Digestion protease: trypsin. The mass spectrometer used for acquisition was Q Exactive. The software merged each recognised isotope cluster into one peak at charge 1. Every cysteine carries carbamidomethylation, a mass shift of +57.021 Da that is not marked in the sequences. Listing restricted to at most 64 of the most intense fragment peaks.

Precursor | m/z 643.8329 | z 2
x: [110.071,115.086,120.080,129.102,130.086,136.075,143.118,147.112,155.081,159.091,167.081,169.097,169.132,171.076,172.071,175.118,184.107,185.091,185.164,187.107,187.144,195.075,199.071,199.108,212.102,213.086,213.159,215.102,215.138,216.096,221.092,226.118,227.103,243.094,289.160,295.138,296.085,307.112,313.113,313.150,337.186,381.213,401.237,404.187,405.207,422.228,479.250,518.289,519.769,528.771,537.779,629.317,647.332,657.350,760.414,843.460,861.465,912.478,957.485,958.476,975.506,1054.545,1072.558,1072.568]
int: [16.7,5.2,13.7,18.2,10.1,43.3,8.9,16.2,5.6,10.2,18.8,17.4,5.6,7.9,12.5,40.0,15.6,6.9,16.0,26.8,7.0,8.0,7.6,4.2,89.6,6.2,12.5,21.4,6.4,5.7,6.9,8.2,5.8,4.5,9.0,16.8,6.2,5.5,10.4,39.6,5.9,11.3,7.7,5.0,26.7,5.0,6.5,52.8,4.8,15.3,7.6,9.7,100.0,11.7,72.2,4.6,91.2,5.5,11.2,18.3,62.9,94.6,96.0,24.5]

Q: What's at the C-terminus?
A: Arginine (R).

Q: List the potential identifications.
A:
1. VDPNTLELTER 99%

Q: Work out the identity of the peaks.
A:
  647.332 y5
  1054.545 y9-H2O
  861.465 y7
  212.102 PN internal
  760.414 y6
  975.506 y8
  518.289 y4
  175.118 y1
  313.150 PNT internal
  187.107 a2
  405.207 y3
  1072.568 y9
  215.102 b2
  958.476 y8-NH3
  295.138 PNT-H2O internal
  184.107 PN-CO internal
  629.317 y5-H2O
  187.144 TL-CO internal
  185.091 DP-CO internal
  479.250 y8-H2O++
  215.138 TL internal
  213.086 DP internal
  216.096 NT internal
  422.228 y7-H2O++
  843.460 y7-H2O